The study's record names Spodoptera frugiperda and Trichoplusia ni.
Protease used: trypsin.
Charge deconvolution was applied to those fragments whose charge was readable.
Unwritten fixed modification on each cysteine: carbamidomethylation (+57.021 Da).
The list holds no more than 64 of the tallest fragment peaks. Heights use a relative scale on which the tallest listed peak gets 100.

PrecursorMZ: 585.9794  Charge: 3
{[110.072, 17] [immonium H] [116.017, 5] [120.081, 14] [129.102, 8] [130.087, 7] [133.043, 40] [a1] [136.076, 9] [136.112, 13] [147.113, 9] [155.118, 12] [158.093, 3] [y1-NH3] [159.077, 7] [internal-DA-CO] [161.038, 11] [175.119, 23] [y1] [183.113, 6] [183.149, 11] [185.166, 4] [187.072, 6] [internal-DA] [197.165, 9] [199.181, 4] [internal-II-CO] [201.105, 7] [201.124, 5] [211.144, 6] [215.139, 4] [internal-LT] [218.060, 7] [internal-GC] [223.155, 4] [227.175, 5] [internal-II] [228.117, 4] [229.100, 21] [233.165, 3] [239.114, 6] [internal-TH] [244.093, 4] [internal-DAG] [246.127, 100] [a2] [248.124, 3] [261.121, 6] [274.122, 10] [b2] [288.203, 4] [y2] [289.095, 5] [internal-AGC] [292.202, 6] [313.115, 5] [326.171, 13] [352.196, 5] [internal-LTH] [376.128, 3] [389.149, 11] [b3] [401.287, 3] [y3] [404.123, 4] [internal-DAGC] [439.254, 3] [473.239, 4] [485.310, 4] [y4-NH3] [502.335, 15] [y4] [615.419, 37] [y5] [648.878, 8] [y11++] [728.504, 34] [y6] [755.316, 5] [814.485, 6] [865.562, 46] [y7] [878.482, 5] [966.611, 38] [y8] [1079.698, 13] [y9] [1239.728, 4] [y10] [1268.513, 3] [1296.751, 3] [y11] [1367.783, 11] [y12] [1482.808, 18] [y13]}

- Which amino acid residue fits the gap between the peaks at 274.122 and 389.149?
  Measured gap 115.027 versus residue mass 115.027: a match to aspartate (D).

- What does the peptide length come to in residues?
  A total of 15 residues.

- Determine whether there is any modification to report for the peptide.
  No modification to report.

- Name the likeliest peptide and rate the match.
  #1 CLDAGCLTHIITLLR 99%

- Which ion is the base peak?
  m/z 246.127 represents a2, namely the first 2 residues (CL), charge 1+, minus CO.

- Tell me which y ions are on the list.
  y1, y2, y3, y4, y5, y6, y7, y8, y9, y10, y11, y12 and y13.